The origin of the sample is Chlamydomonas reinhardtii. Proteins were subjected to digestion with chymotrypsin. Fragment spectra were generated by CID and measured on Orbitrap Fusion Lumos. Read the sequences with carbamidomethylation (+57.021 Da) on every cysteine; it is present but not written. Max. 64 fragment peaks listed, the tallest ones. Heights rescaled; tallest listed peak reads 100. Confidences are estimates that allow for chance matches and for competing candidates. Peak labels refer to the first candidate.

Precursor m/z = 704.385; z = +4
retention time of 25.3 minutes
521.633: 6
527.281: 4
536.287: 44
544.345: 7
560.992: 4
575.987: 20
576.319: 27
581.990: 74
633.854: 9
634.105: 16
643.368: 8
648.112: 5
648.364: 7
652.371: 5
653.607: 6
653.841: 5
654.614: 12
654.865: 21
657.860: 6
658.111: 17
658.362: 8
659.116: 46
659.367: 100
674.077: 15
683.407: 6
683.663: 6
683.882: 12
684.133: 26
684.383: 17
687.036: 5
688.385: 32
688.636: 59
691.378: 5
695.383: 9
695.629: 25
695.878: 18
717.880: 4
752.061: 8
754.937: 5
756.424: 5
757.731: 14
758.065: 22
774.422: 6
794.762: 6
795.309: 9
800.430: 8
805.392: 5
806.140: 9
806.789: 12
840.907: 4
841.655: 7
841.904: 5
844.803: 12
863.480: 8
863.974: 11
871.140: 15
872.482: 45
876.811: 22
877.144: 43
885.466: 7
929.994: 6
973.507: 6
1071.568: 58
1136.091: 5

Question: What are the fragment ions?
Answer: 527.281 b10-H2O++, 536.287 b10++, 544.345 b5, 581.990 y16+++, 657.860 y24++++, 658.111 y24++++ iso1, 658.362 y24++++ iso2, 674.077 b19+++, 687.036 y19+++, 688.385 precursor-CH4SO++++, 688.636 precursor-CH4SO++++ iso1, 717.880 y13++, 754.937 b14++, 756.424 b7, 757.731 y21+++, 758.065 y21+++ iso1, 774.422 y14++, 795.309 y7, 800.430 y22+++, 806.789 b23+++, 844.803 b24+++, 863.480 y16-H2O++, 863.974 y16-NH3++, 872.482 y16++, 876.811 y24+++, 877.144 y24+++ iso1, 929.994 y17++, 973.507 y18++, 1071.568 b10, 1136.091 y21++

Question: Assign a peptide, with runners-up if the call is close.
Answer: SVTKKPDLSDPVLKAKLAKGM(+15.99)GHNTY
Assignment confidence: firm, 99%